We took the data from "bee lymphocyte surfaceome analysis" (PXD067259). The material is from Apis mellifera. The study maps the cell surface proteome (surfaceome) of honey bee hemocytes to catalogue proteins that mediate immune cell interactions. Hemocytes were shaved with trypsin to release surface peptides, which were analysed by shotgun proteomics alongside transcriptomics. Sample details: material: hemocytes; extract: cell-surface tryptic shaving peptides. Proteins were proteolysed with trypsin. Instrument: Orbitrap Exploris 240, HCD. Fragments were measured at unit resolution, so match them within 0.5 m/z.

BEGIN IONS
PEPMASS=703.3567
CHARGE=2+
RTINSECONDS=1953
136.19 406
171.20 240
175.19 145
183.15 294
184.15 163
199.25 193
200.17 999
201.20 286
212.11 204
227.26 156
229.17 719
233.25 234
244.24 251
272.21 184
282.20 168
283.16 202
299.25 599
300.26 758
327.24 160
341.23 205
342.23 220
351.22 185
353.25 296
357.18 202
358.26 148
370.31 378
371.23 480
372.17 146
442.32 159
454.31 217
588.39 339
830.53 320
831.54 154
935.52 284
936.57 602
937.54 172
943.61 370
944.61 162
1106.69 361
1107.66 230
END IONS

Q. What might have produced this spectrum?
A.
- NNAYLELGGLGER (99%)

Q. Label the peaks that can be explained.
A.
175.19,y1
588.39,y6
351.22,y7^2+
830.53,y8
943.61,y9
1106.69,y10
229.17,b2
300.26,b3
342.23,y7-18^2+
212.11,b2-17
282.20,b3-18
283.16,b3-17
272.21,a3
136.19,immonium Y
831.54,y8 isotope
944.61,y9 isotope
1107.66,y10 isotope

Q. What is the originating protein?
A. Sodium/potassium-transporting ATPase subunit alpha (LOC411083, A0A7M7IHQ2), residues 557 to 569.